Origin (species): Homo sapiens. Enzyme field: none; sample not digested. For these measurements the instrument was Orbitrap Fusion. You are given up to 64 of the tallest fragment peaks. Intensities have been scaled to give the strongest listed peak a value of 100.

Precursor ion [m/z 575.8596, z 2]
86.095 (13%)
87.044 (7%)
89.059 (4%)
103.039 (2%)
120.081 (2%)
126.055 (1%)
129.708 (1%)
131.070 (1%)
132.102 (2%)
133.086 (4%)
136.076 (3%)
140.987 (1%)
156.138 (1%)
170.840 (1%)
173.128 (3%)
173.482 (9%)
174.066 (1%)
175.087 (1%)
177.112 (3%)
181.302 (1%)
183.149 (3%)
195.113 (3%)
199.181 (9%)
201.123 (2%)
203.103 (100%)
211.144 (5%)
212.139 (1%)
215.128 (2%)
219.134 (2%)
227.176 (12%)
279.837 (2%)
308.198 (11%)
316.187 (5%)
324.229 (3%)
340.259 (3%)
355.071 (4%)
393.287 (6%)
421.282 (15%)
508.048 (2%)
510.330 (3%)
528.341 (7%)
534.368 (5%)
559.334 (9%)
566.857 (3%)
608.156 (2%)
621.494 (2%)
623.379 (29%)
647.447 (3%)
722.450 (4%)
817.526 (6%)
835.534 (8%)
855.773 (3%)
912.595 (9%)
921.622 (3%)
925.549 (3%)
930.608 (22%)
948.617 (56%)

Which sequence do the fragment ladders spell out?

Precursor m/z 575.8596 at 2+ works out to 1149.705 Da neutral mass.

From the C-terminus, the y series, with water plus one proton (19.018) as its origin:
y2 203.103: +184.085 = a gap that fits P + S (order open)
y3 316.187: +113.084 = L/I
y 623.379: +307.192 = residues not identified by this step
Between the last y ion and the whole peptide (MH+): 527.33 = residues not identified by this step

Series: b; read from: N-terminus; start: a proton (1.007):
b2 227.176: +226.169 = a gap consistent with L/I + L/I
b3 340.259: +113.083 = L/I
b5 528.341: +188.082 = a gap that fits S + T (order open)
b7 722.450: +194.109 = a gap consistent with P + P
b8 835.534: +113.084 = L/I
b9 948.617: +113.083 = L/I
Remaining mass between the last b ion and MH+ - H2O: 184.08 = a gap that fits P + S (order open)

Reading, N- to C-terminus: [gap 226.169]L[gap 188.082][gap 194.109]LL[gap 184.085] (unresolved stretches are given as masses). L is written for L/I.

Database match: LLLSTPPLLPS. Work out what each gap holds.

- LL: calculated 226.168, observed 226.169
- ST: calculated 188.080, observed 188.082
- PP: calculated 194.106, observed 194.109
- PS: calculated 184.085, observed 184.085
Whole peptide: calculated 1149.701 Da, measured 1149.705.

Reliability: 0.99
Explained peaks:
y2	203.103
b9	948.617
y6	623.379
b9-H2O	930.608
int. PPLL	421.282
L/I immonium	86.095
b2	227.176
int. PPL	308.198
a2	199.181
b8	835.534
b5	528.341
b8-H2O	817.526
int. PL	211.144
y3	316.187
b7	722.450
int. PP	195.113
int. LS-CO	173.128
int. PL-CO	183.149
b5-H2O	510.330
int. PLL	324.229
precursor-H2O^2	566.857
b3	340.259
int. LS	201.123